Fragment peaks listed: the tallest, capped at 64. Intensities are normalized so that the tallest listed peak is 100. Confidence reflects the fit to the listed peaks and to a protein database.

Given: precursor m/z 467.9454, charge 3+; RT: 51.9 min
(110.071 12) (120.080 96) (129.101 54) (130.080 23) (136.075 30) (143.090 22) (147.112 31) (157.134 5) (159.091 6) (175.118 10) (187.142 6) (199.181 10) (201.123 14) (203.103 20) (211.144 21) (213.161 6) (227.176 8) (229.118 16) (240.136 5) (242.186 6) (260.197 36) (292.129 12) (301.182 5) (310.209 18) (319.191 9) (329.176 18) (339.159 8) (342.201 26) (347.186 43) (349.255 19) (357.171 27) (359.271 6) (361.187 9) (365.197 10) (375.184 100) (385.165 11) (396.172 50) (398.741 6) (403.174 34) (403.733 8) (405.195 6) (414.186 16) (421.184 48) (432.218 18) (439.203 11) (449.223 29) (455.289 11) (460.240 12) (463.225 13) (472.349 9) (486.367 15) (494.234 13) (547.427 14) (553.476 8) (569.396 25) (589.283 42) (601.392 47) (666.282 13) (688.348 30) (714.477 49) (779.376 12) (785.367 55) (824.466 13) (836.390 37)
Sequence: KTTEEVLDLILK (very high, 99%)
Modifications: none; Calculated monoisotopic mass: 1400.8126 Da; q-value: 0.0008; Precursor neutral mass: 1400.814 Da
Identified fragments:
- y1-H2O, 129.10
- y1, 147.11
- y3²⁺, 187.14
- y2-H2O, 242.19
- y2, 260.20
- b4, 460.24
- y4, 486.37
- b5, 589.28
- y5, 601.39
- b6, 688.35
- y6, 714.48

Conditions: Protease: trypsin.